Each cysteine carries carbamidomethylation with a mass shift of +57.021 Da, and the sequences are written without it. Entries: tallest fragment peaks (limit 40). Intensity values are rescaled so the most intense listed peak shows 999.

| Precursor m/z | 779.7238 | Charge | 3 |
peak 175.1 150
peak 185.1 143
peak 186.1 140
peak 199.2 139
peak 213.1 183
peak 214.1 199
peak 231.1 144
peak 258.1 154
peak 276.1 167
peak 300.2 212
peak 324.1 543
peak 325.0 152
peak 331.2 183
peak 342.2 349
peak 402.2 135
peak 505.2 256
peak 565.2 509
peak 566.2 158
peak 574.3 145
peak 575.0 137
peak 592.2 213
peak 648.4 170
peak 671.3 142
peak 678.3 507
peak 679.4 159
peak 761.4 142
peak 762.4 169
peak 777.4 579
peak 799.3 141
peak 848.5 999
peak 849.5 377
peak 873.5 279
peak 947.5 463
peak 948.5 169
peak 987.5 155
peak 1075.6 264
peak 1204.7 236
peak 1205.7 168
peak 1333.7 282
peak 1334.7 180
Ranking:
- (+27.99)-QGQYSPMAIEEQVAVIYAGVR	likely, 75%
Precursor neutral mass: 2336.150 Da
Fragment ions: 175.1 [y1]; 214.1 [b2]; 324.1 [b3-18]; 331.2 [y3]; 342.2 [b3]; 402.2 [y4]; 505.2 [b4]; 565.2 [y5]; 566.2 [y5 isotope]; 574.3 [b5-18]; 592.2 [b5]; 671.3 [b6-18]; 678.3 [y6]; 679.4 [y6 isotope]; 777.4 [y7]; 848.5 [y8]; 849.5 [y8 isotope]; 873.5 [y16^2]; 947.5 [y9]; 948.5 [y9 isotope]; 1075.6 [y10]; 1204.7 [y11]; 1205.7 [y11 isotope]; 1333.7 [y12]; 1334.7 [y12 isotope]

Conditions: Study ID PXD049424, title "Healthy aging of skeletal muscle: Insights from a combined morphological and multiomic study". The sample under study is from Homo sapiens. Conditions of this sample: material: skeletal muscle biopsy; clinical group: healthy (no neuromuscular disorder); extract: whole tissue protein lysate, tryptic digest. Protein cleavage by trypsin. Data were collected with HCD fragmentation on Orbitrap Fusion Lumos. MS2 resolution: low (0.5 m/z tolerance).